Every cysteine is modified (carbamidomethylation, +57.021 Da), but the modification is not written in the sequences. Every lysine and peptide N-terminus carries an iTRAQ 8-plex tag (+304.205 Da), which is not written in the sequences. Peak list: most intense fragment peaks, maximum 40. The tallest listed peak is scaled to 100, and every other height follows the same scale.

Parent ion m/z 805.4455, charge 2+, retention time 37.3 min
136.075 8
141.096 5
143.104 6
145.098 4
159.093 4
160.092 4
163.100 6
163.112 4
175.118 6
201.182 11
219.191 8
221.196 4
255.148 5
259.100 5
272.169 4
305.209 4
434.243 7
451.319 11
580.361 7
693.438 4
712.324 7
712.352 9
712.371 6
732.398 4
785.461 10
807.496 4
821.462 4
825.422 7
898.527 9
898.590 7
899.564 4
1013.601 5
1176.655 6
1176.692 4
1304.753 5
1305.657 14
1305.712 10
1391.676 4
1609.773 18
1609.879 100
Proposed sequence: EYDLPVGIFPR - very high
PTMs: only the fixed ones
Molecular formula: C69[13C]7H116N17[15N]O20
Precursor mass error: -3.4 ppm
Explained intensity: 41%
Cleavages seen: 3 of 10
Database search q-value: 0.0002
Neutral mass: 1608.876 Da
Explained peaks: {"136.075": "Imm-Y", "175.118": "y1", "255.148": "y2-NH3", "272.169": "y2", "305.209": "tag ion", "785.461": "y7", "825.422": "b4", "1609.879": "precursor"}

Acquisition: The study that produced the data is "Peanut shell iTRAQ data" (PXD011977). Species of origin: Arachis hypogaea. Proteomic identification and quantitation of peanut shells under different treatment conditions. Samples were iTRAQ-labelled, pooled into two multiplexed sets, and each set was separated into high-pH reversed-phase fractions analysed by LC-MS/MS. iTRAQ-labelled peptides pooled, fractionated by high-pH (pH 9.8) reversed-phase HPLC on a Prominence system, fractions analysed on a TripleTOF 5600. Conditions of this sample: run type: fraction series; material: shell; extract: high-pH reversed-phase peptide fraction; itraq channels: mixed treatment conditions. Digestion of the proteins employed trypsin. The measurements were made on TripleTOF 5600.